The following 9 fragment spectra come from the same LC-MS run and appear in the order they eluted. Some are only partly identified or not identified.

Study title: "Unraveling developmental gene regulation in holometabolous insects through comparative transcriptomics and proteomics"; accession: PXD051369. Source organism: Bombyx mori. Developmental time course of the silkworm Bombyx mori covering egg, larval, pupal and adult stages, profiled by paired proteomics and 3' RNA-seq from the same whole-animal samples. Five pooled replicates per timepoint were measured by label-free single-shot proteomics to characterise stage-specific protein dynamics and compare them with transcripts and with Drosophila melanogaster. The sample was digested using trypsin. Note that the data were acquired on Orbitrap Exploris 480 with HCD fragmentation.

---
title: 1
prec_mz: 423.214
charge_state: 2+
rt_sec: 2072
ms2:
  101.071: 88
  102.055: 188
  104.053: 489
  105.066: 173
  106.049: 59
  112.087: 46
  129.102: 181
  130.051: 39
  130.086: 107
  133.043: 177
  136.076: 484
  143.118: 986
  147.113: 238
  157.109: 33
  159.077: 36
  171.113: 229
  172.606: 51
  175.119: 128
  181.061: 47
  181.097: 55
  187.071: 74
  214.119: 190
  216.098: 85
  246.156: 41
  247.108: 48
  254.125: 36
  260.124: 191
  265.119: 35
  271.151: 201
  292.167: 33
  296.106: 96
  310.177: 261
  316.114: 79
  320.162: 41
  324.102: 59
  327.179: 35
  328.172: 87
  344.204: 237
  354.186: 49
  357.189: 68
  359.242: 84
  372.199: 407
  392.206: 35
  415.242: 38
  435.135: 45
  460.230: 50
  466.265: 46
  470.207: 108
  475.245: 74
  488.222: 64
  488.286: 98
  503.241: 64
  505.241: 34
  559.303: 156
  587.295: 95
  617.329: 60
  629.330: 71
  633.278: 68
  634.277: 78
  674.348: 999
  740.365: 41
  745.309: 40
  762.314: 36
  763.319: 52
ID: SQYGVYK picked at isotope +1
Estimated probability: 70%
Other possibilities: other [30%]
Labelled peaks:
- 101.07: imm(Q)
- 129.10: y1-H2O
- 130.09: y1-NH3
- 136.08: imm(Y)
- 147.11: y1
- 216.10: b2
- 292.17: y2-H2O
- 310.18: y2
- 466.27: y4
- 629.33: y5
- 740.37: y6-NH3

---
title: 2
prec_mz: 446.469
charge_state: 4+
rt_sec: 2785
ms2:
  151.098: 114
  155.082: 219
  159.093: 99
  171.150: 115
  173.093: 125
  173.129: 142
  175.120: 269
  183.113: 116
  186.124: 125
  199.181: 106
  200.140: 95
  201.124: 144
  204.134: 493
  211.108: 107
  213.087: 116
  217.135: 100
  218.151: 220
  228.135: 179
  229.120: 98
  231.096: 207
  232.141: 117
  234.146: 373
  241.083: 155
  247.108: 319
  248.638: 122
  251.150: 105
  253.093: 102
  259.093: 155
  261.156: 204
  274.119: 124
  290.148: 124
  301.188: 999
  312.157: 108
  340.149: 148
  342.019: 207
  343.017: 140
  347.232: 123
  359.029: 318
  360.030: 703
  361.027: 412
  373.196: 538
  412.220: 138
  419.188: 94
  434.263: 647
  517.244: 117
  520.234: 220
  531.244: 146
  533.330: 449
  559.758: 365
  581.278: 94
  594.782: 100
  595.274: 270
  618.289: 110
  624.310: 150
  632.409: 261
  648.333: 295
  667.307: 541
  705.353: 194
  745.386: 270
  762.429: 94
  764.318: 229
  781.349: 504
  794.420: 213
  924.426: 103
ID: QYIHDQVGHGAFEPGK
Estimated probability: 65%
Other possibilities: other [35%]
Labelled peaks:
- 151.10: y3++
- 186.12: y2-H2O
- 204.13: y2
- 274.12: b2-H2O
- 301.19: y3
- 412.22: y4-H2O
- 531.24: b9-NH3++
- 559.76: b10-NH3++
- 594.78: b11-H2O++
- 595.27: b11-NH3++
- 648.33: y6
- 705.35: y7
- 781.35: b14-H2O++
- 924.43: b8-NH3

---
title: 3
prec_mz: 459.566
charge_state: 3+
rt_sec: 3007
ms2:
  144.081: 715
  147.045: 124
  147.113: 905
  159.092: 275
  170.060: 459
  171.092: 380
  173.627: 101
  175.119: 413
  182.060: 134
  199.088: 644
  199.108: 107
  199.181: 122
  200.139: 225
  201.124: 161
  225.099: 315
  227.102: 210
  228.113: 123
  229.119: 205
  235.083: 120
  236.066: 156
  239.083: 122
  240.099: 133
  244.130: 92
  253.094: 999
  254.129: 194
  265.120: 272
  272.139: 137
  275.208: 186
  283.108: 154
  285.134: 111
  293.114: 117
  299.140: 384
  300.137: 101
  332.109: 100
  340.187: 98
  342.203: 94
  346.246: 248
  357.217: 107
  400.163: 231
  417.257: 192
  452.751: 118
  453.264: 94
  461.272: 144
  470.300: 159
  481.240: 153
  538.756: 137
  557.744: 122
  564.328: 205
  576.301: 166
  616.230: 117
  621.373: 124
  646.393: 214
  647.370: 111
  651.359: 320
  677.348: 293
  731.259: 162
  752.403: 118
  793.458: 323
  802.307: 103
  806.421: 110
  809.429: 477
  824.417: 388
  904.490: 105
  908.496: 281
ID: YYEQFSK[+57.0215]NLK
Estimated probability: 40%
Other possibilities: other [60%]
Labelled peaks:
- 147.11: y1
- 299.14: a2
- 357.22: y3-NH3
- 452.75: y7-NH3++
- 646.39: y5
- 793.46: y6
- 904.49: y7-NH3

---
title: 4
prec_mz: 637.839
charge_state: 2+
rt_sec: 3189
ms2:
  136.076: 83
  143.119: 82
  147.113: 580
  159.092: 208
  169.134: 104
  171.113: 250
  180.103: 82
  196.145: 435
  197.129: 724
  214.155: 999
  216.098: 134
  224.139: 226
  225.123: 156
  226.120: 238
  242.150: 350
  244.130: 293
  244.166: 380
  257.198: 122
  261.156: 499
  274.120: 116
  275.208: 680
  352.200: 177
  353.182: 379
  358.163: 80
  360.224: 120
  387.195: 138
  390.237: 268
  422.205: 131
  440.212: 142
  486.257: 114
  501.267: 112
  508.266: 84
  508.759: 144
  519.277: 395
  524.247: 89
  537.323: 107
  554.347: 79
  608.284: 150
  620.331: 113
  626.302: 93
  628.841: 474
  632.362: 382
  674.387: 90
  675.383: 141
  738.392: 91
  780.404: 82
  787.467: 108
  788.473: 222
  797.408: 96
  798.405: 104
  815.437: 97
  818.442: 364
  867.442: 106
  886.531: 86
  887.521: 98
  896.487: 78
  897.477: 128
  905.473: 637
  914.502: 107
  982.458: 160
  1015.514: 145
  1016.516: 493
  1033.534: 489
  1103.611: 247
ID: QIQSWIEN[+0.9840]KK
Estimated probability: 99%
Other possibilities: n/a
Explained intensity: 59%; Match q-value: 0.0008
Labelled peaks:
- 147.11: y1
- 159.09: imm(W)
- 214.16: a2
- 216.10: internal QS
- 224.14: b2-H2O
- 225.12: b2-NH3
- 242.15: b2
- 244.13: internal N[+0.9840]K
- 257.20: y2-H2O
- 274.12: internal SW
- 275.21: y2
- 352.20: b3-H2O
- 353.18: b3-NH3
- 358.16: internal IEN[+0.9840]
- 390.24: y3
- 440.21: b4-NH3
- 486.26: internal IEN[+0.9840]K
- 501.27: y4-H2O
- 508.27: y8-H2O++
- 508.76: y8-NH3++
- 519.28: y4
- 628.84: precursor-H2O++
- 632.36: y5
- 738.39: b6-H2O
- 818.44: y6
- 867.44: b7-H2O
- 905.47: y7
- 982.46: b8-H2O
- 1015.51: y8-H2O
- 1033.53: y8

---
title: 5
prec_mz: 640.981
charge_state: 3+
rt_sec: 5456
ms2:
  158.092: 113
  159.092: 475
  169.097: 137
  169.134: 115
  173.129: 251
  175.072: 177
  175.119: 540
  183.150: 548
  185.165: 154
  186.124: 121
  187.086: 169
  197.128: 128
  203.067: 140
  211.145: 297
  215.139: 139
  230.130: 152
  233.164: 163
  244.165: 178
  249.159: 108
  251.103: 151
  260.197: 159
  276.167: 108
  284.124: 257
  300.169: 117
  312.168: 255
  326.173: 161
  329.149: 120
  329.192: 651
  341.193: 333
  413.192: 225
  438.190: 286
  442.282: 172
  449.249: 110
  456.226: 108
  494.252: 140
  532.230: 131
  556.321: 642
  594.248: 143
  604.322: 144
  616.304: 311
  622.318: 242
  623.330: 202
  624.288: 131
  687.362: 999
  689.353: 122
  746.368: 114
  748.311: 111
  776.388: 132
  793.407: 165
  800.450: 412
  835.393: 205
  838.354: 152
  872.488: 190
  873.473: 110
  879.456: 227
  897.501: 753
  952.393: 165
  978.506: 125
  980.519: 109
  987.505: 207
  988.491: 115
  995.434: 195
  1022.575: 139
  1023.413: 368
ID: FQHYFDNAPLMNIPGR picked at isotope +1
Estimated probability: 99%
Other possibilities: n/a
Explained intensity: 40%; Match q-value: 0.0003; Protein: RNA helicase (101746103, A0A8R2AIF8)
Labelled peaks:
- 158.09: y1-NH3
- 175.12: y1
- 312.17: y3-NH3
- 329.19: y3
- 413.19: b3
- 442.28: y4
- 449.25: y8++
- 456.23: internal PLMN
- 556.32: y5
- 687.36: y6
- 800.45: y7
- 838.35: b6
- 897.50: y8
- 952.39: b7
- 995.43: a8
- 1023.41: b8

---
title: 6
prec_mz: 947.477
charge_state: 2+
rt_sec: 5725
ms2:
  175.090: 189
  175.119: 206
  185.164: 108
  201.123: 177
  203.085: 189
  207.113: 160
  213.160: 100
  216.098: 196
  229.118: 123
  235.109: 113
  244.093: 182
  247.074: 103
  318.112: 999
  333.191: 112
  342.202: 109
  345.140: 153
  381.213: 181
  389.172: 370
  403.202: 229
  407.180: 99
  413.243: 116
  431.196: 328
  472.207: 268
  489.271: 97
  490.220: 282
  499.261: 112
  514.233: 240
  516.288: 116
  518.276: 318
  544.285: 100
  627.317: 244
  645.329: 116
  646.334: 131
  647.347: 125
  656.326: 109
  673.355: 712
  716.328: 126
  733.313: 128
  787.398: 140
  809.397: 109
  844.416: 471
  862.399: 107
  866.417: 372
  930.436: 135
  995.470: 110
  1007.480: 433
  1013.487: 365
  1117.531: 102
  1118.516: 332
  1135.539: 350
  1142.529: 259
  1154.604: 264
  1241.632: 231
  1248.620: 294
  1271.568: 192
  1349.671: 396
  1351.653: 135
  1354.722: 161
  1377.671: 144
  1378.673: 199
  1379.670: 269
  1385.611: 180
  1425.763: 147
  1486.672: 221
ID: AMDLLTIQYGNPSNVEK picked at isotope +1
Estimated probability: 99%
Other possibilities: n/a
Explained intensity: 47%; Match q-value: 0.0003
Labelled peaks:
- 175.09: a2
- 201.12: internal DL-CO
- 203.09: b2
- 229.12: internal DL
- 247.07: internal MD
- 318.11: b3
- 342.20: internal DLL
- 403.20: a4
- 431.20: b4
- 489.27: y4
- 516.29: a5
- 544.29: b5
- 627.32: b6-H2O
- 645.33: b6
- 646.33: b6 isotope
- 656.33: y6-NH3
- 673.36: y6
- 787.40: y7
- 844.42: y8
- 1007.48: y9
- 1117.53: y10-H2O
- 1118.52: y10-NH3
- 1135.54: y10
- 1248.62: y11
- 1349.67: y12

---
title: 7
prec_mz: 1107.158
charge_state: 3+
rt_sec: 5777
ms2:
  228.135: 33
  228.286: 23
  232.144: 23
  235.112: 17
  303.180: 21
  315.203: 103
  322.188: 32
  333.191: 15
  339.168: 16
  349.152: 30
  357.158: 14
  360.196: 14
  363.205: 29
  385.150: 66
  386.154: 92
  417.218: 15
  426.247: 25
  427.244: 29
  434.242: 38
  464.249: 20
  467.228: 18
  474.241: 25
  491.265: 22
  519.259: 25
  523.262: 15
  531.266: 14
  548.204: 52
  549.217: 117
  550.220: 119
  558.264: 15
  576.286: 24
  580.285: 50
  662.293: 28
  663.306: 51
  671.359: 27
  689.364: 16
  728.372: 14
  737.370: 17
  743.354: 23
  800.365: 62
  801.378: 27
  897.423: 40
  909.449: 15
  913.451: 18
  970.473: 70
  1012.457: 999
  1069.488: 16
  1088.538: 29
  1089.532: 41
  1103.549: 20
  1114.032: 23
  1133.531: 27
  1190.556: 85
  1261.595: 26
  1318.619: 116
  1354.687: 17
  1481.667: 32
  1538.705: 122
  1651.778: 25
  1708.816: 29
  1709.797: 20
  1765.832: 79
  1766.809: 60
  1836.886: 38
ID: GIGYAGGLGYGAGYGLGYGGYAGRGWGC[+57.0215]GC[+57.0215]GGIW picked at isotope +2
Estimated probability: 60%
Other possibilities: other [40%]
Labelled peaks:
- 228.14: b3
- 491.27: a6
- 519.26: b6
- 558.26: b7-H2O
- 576.29: b7
- 671.36: b8-H2O
- 689.36: b8
- 728.37: b9-H2O
- 909.45: b10
- 1133.53: b25++

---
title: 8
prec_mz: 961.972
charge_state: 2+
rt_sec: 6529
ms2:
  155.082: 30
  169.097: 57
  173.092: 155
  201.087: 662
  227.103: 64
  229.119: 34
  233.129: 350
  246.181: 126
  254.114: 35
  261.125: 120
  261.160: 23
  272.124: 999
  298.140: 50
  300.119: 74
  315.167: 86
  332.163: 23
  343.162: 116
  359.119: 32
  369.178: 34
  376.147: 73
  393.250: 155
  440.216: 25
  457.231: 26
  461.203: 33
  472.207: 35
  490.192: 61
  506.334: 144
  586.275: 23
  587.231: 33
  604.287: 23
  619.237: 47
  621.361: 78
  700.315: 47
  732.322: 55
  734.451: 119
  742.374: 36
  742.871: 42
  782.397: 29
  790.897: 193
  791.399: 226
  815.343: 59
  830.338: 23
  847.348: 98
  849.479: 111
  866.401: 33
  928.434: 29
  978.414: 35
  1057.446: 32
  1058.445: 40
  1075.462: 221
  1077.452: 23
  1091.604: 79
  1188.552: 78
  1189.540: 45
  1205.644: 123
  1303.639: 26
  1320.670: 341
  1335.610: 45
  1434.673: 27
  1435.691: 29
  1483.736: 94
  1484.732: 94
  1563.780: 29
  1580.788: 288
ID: AEAAPYN[+0.9840]NELDLDIFVK
Estimated probability: 98%
Other possibilities: n/a
Explained intensity: 81%; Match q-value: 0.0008
Labelled peaks:
- 169.10: internal AP
- 173.09: a2
- 201.09: b2
- 229.12: internal LD
- 233.13: internal PY-CO
- 246.18: y2
- 254.11: b3-H2O
- 261.13: internal PY
- 261.16: internal IF
- 272.12: b3
- 315.17: a4
- 332.16: internal APY
- 343.16: b4
- 359.12: internal N[+0.9840]NE
- 369.18: internal EAAP
- 393.25: y3
- 440.22: b5
- 457.23: internal LDLD
- 472.21: internal N[+0.9840]NEL
- 490.19: internal PYN[+0.9840]N
- 506.33: y4
- 619.24: internal PYN[+0.9840]NE
- 621.36: y5
- 732.32: internal PYN[+0.9840]NEL
- 734.45: y6
- 742.37: y12++
- 742.87: y12++ isotope
- 790.90: y13++
- 791.40: y13++ isotope
- 849.48: y7
- 1057.45: b10-NH3
- 1058.45: b10-NH3 isotope
- 1091.60: y9
- 1205.64: y10
- 1303.64: y11-NH3
- 1320.67: y11
- 1483.74: y12
- 1484.73: y12 isotope
- 1580.79: y13

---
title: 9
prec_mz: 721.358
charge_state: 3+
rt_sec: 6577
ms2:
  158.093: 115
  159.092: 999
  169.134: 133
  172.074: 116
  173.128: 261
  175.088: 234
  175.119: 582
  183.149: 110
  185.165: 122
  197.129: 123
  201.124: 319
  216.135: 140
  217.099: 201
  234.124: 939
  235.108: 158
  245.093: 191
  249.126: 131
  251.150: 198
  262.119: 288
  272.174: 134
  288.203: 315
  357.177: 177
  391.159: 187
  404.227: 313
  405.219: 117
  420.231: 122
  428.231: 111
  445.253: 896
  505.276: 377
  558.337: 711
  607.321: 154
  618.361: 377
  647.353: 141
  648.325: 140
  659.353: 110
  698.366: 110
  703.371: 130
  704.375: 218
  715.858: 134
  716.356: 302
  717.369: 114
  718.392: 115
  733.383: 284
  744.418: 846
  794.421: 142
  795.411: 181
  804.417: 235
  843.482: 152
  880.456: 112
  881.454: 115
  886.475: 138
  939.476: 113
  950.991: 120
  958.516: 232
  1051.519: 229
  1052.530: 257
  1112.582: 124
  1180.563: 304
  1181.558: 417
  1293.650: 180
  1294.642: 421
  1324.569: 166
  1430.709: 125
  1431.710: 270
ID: NFELN[+0.9840]IHLEGNFDLTGATR
Estimated probability: 80%
Other possibilities: NFELNIHLEGNFDLTGATR picked at isotope +1 [15%]
Labelled peaks (top candidate):
- 158.09: y1-NH3
- 175.12: y1
- 234.12: a2
- 245.09: b2-NH3
- 262.12: b2
- 391.16: b3
- 404.23: y4
- 505.28: y5
- 618.36: y6
- 715.86: y13++
- 716.36: y7-NH3
- 733.38: y7
- 880.46: y8
- 881.45: y8 isotope
- 1051.52: y10
- 1052.53: y10 isotope
- 1180.56: y11
- 1181.56: y11 isotope
- 1293.65: y12
- 1430.71: y13